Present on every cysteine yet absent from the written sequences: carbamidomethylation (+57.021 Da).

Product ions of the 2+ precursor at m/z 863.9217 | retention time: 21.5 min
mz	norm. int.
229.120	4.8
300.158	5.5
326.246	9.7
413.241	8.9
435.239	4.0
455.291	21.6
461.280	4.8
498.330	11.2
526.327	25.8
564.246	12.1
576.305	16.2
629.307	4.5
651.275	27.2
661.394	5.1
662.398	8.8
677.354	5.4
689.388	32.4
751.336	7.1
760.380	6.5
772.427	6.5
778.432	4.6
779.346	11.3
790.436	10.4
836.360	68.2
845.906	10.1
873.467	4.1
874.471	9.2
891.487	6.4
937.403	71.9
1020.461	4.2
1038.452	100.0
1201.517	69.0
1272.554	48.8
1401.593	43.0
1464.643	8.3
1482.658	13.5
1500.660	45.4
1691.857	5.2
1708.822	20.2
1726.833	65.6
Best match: LIVEAYTTGQSCAADK
Conf.: 99%
Close rivals: none found
Theoretical neutral mass: 1725.8244 Da; Bond coverage: 10 of 15; Neutral mass: 1725.829 Da; Stretches of unproven order: C12-K16
Fragment assignments: 564.246: y5; 651.275: y6; 779.346: y7; 836.360: y8; 937.403: y9; 1038.452: y10; 1201.517: y11; 1272.554: y12; 1401.593: y13; 1500.660: y14; 326.246: b3; 455.291: b4; 526.327: b5; 689.388: b6; 790.436: b7; 891.487: b8; 1020.461: y10-H2O; 1482.658: y14-H2O; 772.427: b7-H2O; 873.467: b8-H2O; 498.330: a5; 661.394: a6; 1726.833: prec; 229.120: int. VE; 300.158: int. VEA; 413.241: int. IVEA

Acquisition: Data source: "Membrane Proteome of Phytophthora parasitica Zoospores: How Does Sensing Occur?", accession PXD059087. The sample is from Phytophthora nicotianae. Recorded for this sample: material: zoospore cell body membrane fraction; time: zoospore stage; medium: V8 liquid medium, then 2% water agar for 7 days, zoospores released in water; extract: membrane-enriched (Mem-PER), SDS-PAGE gel band in-gel tryptic digest. Enzyme used for proteolysis: trypsin. Acquisition instrument: timsTOF Pro.